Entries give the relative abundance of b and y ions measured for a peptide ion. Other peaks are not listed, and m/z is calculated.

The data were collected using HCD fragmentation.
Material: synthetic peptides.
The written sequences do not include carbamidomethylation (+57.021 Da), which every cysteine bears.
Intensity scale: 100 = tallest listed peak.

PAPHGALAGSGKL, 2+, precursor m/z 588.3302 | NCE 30
BEGIN PEAKS
132.102   2 <y1+>
169.097   13 <b2+>
260.197   6 <y2+>
317.218   4 <y3+>
403.209   5 <b4+>
430.225   3 <b10++>
455.759   20 <y10++>
460.230   2 <b5+>
504.285   100 <y11++>
522.783   18 <b12++>
531.267   7 <b6+>
532.309   5 <y6+>
539.804   12 <y12++>
644.352   4 <b7+>
645.393   4 <y7+>
715.389   6 <b8+>
772.410   4 <b9+>
773.452   18 <y9+>
859.442   6 <b10+>
910.510   7 <y10+>
916.464   15 <b11+>
1007.563   20 <y11+>
END PEAKS

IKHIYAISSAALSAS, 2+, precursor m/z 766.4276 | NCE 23
BEGIN PEAKS
264.119   18 <y3+>
377.203   18 <y4+>
492.329   9 <b4+>
578.330   64 <b11++>
634.872   91 <b12++>
678.388   100 <b13++>
693.341   9 <y8+>
713.906   100 <b14++>
839.514   36 <b7+>
1155.652   27 <b11+>
1268.736   18 <b12+>
END PEAKS

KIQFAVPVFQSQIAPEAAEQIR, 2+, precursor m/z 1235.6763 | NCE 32
BEGIN PEAKS
175.119   10 <y1+>
370.245   15 <b3+>
416.262   10 <y3+>
517.313   10 <b4+>
545.304   5 <y4+>
588.350   33 <b5+>
616.341   10 <y5+>
687.419   74 <b6+>
784.472   3 <b7+>
883.540   5 <b8+>
892.471   5 <y16++>
913.474   49 <y8+>
984.511   36 <y9+>
1097.595   15 <y10+>
1225.654   8 <y11+>
1312.686   23 <y12+>
1440.744   15 <y13+>
1587.812   13 <y14+>
1783.934   100 <y16+>
1883.002   10 <y17+>
1954.039   5 <y18+>
END PEAKS

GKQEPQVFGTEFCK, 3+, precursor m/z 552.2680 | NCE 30
BEGIN PEAKS
147.113   8 <y1+>
186.124   8 <b2+>
270.642   5 <b5++>
307.143   29 <y2+>
314.182   5 <b3+>
334.672   14 <b6++>
342.655   2 <y5++>
384.206   16 <b7++>
443.225   19 <b4+>
444.700   10 <y7++>
454.212   24 <y3+>
457.740   5 <b8++>
486.251   1 <b9++>
540.278   7 <b5+>
583.254   16 <y4+>
606.790   6 <y10++>
668.336   50 <b6+>
684.302   22 <y5+>
741.324   100 <y6+>
767.405   35 <b7+>
888.392   80 <y7+>
914.473   2 <b8+>
971.495   2 <b9+>
987.460   25 <y8+>
1212.572   1 <y10+>
END PEAKS

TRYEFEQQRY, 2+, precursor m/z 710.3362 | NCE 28
BEGIN PEAKS
182.081   10 <y1+>
258.156   39 <b2+>
338.182   11 <y2+>
413.690   4 <b6++>
421.219   7 <b3+>
466.241   12 <y3+>
477.719   5 <b7++>
541.749   4 <b8++>
550.262   56 <b4+>
581.762   6 <y8++>
594.299   67 <y4+>
619.799   100 <b9++>
659.812   17 <y9++>
697.330   24 <b5+>
723.342   23 <y5+>
826.373   76 <b6+>
870.410   59 <y6+>
954.432   32 <b7+>
999.453   32 <y7+>
1082.490   19 <b8+>
1162.516   79 <y8+>
END PEAKS

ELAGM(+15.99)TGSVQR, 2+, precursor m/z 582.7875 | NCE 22
BEGIN PEAKS
175.119   20 <y1+>
243.134   39 <b2+>
303.178   29 <y2+>
314.171   16 <b3+>
371.193   3 <b4+>
397.695   12 <y7++>
402.246   14 <y3+>
426.206   25 <y8++>
461.724   100 <y9++>
489.278   19 <y4+>
518.266   9 <y10++>
546.299   67 <y5+>
619.276   6 <b6+>
647.347   87 <y6+>
676.297   2 <b7+>
763.329   2 <b8+>
794.383   15 <y7+>
851.404   52 <y8+>
862.398   3 <b9+>
922.441   59 <y9+>
990.456   3 <b10+>
END PEAKS

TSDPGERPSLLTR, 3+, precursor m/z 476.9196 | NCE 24
BEGIN PEAKS
189.087   8 <b2+>
304.114   5 <b3+>
514.796   6 <y9++>
563.322   100 <y10++>
620.836   29 <y11++>
664.352   13 <y12++>
END PEAKS

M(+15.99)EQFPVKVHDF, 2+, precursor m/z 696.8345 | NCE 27
BEGIN PEAKS
166.086   16 <y1+>
277.085   25 <b2+>
281.113   8 <y2+>
405.144   56 <b3+>
418.172   33 <y3+>
421.232   3 <y7++>
517.241   13 <y4+>
552.212   24 <b4+>
556.781   14 <b9++>
558.795   7 <y9++>
614.295   52 <b10++>
645.336   16 <y5+>
744.404   4 <y6+>
748.333   3 <b6+>
841.457   100 <y7+>
876.428   2 <b7+>
975.497   20 <b8+>
988.525   31 <y8+>
1112.556   5 <b9+>
1116.584   8 <y9+>
1227.583   4 <b10+>
1245.626   5 <y10+>
END PEAKS

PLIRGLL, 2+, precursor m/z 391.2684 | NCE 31
BEGIN PEAKS
132.102   10 <y1+>
211.144   8 <b2+>
458.309   16 <y4+>
480.329   4 <b4+>
537.351   4 <b5+>
571.393   89 <y5+>
650.435   7 <b6+>
684.477   100 <y6+>
END PEAKS

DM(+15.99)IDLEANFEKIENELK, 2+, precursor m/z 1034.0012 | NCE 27
BEGIN PEAKS
147.113   10 <y1+>
260.197   18 <y2+>
263.070   77 <b2+>
376.154   21 <b3+>
389.239   9 <y3+>
491.181   56 <b4+>
503.282   22 <y4+>
604.265   18 <b5+>
632.325   33 <y5+>
733.307   29 <b6+>
745.409   31 <y6+>
804.344   20 <b7+>
902.970   12 <y15++>
976.488   11 <y16++>
1263.658   71 <y10+>
1322.593   12 <b11+>
1334.695   100 <y11+>
1435.677   9 <b12+>
1463.738   69 <y12+>
1576.822   19 <y13+>
1691.849   20 <y14+>
END PEAKS

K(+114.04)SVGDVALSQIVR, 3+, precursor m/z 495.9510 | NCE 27
BEGIN PEAKS
175.119   7 <y1+>
258.169   1 <y4++>
274.187   10 <y2+>
301.151   1 <b5++>
301.685   6 <y5++>
330.177   2 <b2+>
350.685   4 <b6++>
358.227   7 <y6++>
386.203   7 <b7++>
387.271   21 <y3+>
429.246   3 <b3+>
442.745   2 <b8++>
486.267   4 <b4+>
515.330   28 <y4+>
601.294   28 <b5+>
602.362   100 <y5+>
700.362   45 <b6+>
715.446   45 <y6+>
771.400   70 <b7+>
786.483   13 <y7+>
884.484   7 <b8+>
971.516   1 <b9+>
1099.574   2 <b10+>
END PEAKS

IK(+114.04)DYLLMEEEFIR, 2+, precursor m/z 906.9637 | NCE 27
BEGIN PEAKS
175.119   10 <y1+>
288.203   4 <y2+>
356.229   20 <b2+>
435.271   8 <y3+>
471.256   21 <b3+>
564.314   11 <y4+>
634.320   20 <b4+>
693.357   13 <y5+>
747.404   30 <b5+>
822.399   34 <y6+>
850.422   41 <y12++>
860.488   24 <b6+>
953.440   70 <y7+>
991.528   11 <b7+>
1066.524   79 <y8+>
1120.571   4 <b8+>
1179.608   40 <y9+>
1249.613   3 <b9+>
1342.671   32 <y10+>
1378.656   3 <b10+>
1457.698   100 <y11+>
1525.724   3 <b11+>
END PEAKS